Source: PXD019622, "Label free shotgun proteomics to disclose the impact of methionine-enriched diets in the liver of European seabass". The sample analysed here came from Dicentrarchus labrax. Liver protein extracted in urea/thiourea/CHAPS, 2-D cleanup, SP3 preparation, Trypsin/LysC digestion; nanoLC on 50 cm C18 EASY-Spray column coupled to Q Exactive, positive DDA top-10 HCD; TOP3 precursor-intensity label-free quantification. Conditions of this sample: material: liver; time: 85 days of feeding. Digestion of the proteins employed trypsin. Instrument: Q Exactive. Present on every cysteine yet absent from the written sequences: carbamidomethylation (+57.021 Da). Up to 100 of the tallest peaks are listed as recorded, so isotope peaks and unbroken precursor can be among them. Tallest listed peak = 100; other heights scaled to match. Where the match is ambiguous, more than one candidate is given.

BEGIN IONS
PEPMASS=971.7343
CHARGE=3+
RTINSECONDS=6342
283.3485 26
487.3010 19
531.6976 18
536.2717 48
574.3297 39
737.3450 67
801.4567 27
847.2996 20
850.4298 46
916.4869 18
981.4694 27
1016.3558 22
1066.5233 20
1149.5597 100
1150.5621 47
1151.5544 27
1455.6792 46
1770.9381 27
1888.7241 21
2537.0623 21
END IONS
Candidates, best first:
* KPDDWDEDM(ox)DGEWEPAMISNPEYK (confidence 60%)
Observed mass: 2912.181 Da
Fragment matches: y10+ at 1149.5597 | y6+ at 737.3450 | y4+ at 536.2717 | y10+ isotope at 1150.5621 | y7+ at 850.4298 | y8+ at 981.4694
Probably mixed in: TSIDAYDNFDNISLAQR, 2+, precursor 971.96. Ions: y4+ at 487.3010 | y5+ at 574.3297 | y7+ at 801.4567 | y8+ at 916.4869 | y12+ at 1455.6792